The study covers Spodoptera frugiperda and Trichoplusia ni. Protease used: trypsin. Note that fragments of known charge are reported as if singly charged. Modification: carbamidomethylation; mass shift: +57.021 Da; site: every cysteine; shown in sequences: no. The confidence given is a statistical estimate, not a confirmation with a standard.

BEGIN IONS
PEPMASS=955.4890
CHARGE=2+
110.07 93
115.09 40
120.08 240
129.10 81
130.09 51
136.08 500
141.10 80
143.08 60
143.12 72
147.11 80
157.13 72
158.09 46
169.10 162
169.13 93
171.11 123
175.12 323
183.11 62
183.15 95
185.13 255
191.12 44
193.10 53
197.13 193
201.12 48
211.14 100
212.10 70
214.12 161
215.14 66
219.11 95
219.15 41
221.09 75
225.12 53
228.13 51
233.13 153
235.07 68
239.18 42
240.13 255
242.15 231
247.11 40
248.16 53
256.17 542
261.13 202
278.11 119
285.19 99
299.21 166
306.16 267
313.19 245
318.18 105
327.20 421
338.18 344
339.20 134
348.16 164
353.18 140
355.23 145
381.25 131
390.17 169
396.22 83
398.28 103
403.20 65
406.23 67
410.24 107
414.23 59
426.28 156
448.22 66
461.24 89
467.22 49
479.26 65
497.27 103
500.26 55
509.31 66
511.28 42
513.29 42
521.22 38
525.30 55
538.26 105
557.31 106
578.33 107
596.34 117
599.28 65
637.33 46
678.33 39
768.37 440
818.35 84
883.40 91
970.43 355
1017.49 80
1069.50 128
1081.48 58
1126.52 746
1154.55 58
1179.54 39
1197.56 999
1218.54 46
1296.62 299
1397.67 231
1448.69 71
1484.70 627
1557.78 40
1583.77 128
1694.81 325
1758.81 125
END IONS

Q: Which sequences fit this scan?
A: LAAAVSTVAGVSDMVAEYR (confidence 99%)

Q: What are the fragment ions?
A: 175.12 (y1) | 338.18 (y2) | 467.22 (y3) | 538.26 (y4) | 637.33 (y5) | 768.37 (y6) | 883.40 (y7) | 970.43 (y8) | 1069.50 (y9) | 1126.52 (y10) | 1197.56 (y11) | 599.28 (y11++) | 1296.62 (y12) | 1397.67 (y13) | 1484.70 (y14) | 1583.77 (y15) | 185.13 (b2) | 256.17 (b3) | 327.20 (b4) | 158.09 (y1-NH3) | 1179.54 (y11-H2O) | 596.34 (b7-H2O) | 157.13 (a2) | 299.21 (a4) | 115.09 (internal AA-CO) | 143.08 (internal AA) | 143.12 (internal AV-CO) | 171.11 (internal AV) | 183.11 (internal TV-H2O) | 201.12 (internal TV) | 214.12 (internal AAA) | 228.13 (internal VAG) | 242.15 (internal AAV) | 313.19 (internal AAAV) | 136.08 (imm. Y)

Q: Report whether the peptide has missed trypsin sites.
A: No, none.

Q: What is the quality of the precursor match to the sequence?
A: Against the calculated m/z of 955.4880, the error is +1.0 ppm.

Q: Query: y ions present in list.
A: y1, y2, y3, y4, y5, y6, y7, y8, y9, y10, y11, y12, y13, y14 and y15.